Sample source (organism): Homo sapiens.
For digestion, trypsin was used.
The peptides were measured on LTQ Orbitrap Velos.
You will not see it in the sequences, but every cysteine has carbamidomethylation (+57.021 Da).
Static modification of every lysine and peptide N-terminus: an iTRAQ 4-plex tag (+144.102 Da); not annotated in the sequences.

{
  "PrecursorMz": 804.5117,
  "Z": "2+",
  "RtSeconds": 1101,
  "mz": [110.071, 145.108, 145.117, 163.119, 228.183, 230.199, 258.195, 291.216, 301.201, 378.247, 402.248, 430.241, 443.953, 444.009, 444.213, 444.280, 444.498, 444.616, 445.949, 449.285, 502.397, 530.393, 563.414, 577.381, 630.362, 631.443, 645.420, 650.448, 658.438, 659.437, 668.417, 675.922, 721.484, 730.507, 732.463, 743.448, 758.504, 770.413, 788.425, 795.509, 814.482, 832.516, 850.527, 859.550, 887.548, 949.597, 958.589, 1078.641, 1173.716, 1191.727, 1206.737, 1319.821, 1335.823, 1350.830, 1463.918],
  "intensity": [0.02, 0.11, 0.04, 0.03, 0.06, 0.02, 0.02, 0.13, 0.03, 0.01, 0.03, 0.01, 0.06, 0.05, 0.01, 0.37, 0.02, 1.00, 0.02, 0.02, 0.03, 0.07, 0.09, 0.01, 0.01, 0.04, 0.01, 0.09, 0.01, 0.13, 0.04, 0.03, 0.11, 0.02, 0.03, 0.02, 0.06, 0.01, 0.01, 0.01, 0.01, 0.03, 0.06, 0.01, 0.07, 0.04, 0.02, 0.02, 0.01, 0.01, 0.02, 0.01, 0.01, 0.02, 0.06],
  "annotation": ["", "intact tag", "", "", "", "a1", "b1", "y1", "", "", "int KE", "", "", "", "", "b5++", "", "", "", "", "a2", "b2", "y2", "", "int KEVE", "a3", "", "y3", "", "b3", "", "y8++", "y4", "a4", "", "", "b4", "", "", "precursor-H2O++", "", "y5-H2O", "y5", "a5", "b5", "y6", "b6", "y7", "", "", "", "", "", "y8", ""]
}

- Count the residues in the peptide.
  A total of 9 residues.

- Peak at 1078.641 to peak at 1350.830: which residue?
  The gap is 272.189, which matches lysine (K) with an iTRAQ 4-plex tag, residue mass 272.197.

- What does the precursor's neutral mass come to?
  Mass (neutral) 1607.009 Da, computed as (m/z − 1.00728) × 2.

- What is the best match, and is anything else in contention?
  LKEVEASKK
Certainty: 0.99

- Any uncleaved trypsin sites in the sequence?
  2 left uncut: after K2 and K8.

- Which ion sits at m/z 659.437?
  The peak at m/z 659.437 belongs to b3, i.e. the first 3 residues (LKE), charge 1+.

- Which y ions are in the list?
  y1, y2, y3, y4, y5, y6, y7 and y8.